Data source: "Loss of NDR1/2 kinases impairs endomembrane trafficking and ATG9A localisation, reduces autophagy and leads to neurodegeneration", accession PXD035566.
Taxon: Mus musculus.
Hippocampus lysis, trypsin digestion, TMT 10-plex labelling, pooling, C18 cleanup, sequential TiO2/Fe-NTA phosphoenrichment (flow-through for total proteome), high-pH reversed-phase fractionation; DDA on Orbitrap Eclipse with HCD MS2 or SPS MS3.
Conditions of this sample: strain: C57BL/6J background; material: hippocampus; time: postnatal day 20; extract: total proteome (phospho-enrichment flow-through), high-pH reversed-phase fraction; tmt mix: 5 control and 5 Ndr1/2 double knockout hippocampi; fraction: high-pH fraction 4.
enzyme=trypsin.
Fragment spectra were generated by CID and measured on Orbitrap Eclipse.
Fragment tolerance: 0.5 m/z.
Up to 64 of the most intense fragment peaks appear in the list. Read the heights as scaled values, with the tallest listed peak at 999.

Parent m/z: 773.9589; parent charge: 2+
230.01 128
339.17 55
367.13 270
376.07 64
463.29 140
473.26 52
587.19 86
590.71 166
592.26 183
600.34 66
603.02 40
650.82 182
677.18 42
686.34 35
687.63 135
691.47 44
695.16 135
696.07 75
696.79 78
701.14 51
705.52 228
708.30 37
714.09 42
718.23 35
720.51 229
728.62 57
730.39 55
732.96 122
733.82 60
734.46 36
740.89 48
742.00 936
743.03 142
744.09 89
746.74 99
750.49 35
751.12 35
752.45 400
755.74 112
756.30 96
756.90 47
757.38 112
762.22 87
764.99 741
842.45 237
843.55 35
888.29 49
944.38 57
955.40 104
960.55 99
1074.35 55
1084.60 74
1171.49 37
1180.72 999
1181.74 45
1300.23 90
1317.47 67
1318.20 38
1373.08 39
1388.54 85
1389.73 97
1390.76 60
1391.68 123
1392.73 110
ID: (tmt)-HPQLHIESK(tmt)
Probability: 99%
Alternative assignments: nothing close
PTMs: a TMT 6/10/11-plex tag on the N-terminus and a TMT 6/10/11-plex tag on K9; Error: -0.0 ppm; Intensity explained: 40%; Cleavages seen: 3 of 8; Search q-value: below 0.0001; Order not shown by the fragments: P2-E7
Assignments:
230.01 128 unknown
339.17 55 a1
367.13 270 b1
376.07 64 y1
463.29 140 y2
473.26 52 unknown
587.19 86 unknown
590.71 166 y8(2+)
592.26 183 y3 or b3
600.34 66 unknown
603.02 40 unknown
650.82 182 unknown
677.18 42 unknown
686.34 35 unknown
687.63 135 unknown
691.47 44 unknown
695.16 135 unknown
696.07 75 unknown
696.79 78 unknown
701.14 51 unknown
705.52 228 y4 or b4
708.30 37 unknown
714.09 42 unknown
718.23 35 unknown
720.51 229 unknown
728.62 57 unknown
730.39 55 unknown
732.96 122 unknown
733.82 60 unknown
734.46 36 unknown
740.89 48 unknown
742.00 936 unknown
743.03 142 unknown
744.09 89 unknown
746.74 99 unknown
750.49 35 unknown
751.12 35 unknown
752.45 400 unknown
755.74 112 unknown
756.30 96 unknown
756.90 47 unknown
757.38 112 unknown
762.22 87 unknown
764.99 741 precursor-H2O(2+)
842.45 237 y5 or b5
843.55 35 unknown
888.29 49 unknown
944.38 57 unknown
955.40 104 y6 or b6
960.55 99 unknown
1074.35 55 unknown
1084.60 74 b7
1171.49 37 b8
1180.72 999 y8
1181.74 45 y8 M+1
1300.23 90 unknown
1317.47 67 unknown
1318.20 38 unknown
1373.08 39 unknown
1388.54 85 unknown
1389.73 97 unknown
1390.76 60 unknown
1391.68 123 unknown
1392.73 110 unknown